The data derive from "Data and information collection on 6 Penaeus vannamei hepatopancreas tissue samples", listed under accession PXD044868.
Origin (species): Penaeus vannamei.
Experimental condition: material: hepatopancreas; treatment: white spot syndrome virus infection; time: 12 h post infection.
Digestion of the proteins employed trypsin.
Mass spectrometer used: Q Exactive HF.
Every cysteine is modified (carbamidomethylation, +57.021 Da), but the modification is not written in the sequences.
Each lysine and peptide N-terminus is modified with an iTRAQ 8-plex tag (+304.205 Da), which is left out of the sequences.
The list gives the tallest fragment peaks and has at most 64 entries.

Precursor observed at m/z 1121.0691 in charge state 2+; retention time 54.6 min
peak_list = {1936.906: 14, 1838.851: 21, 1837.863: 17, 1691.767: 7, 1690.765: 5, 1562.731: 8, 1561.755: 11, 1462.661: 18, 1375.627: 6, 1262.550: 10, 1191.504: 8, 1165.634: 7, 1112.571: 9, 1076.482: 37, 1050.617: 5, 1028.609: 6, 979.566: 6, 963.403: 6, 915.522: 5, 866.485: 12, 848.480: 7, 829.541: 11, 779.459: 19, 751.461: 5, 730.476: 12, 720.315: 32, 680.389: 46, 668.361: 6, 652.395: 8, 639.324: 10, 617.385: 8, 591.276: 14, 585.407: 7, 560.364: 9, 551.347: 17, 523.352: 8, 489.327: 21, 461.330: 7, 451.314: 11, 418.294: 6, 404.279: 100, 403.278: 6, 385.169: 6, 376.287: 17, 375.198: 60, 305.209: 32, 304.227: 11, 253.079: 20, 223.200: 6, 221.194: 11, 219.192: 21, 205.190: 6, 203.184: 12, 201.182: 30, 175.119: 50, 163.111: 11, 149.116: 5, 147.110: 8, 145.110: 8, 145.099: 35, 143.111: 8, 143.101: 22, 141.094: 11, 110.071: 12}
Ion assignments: y1 175.119, y3 375.198, y5 591.276, y6 720.315, y8 963.403, y9 1076.482, y10 1191.504, y11 1262.550, y12 1375.627, y13 1462.661, y14 1561.755, y15 1690.765, y16 1837.863, b1 404.279, b2 551.347, b3 680.389, b4 779.459, b5 866.485, b6 979.566, b7 1050.617, b8 1165.634, b5-H2O 848.480, a1 376.287, a2 523.352, a3 652.395, a4 751.461, y15 M+1 1691.767, y16 M+1 1838.851
Ranked matches:
- VFEVSLADLQN[Deamidated]ETDAER	0.90
- VFEVSLADLQ[Deamidated]NETDAER	0.10
Localization is not certain.
Modified residues: deamidation on N11 | Chemical formula: C89[13C]7H153N24[15N]O36 | Monoisotopic mass: 2240.1115 Da | Intensity explained: 56% | Cleavages seen: 13 of 16 | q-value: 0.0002 | Protein: Small ribosomal subunit protein eS1 (C7M84_002597, A0A3R7MJX1) | Protein positions: 66-82 | Protein's organism: Penaeus vannamei | Measured neutral mass: 2240.124 Da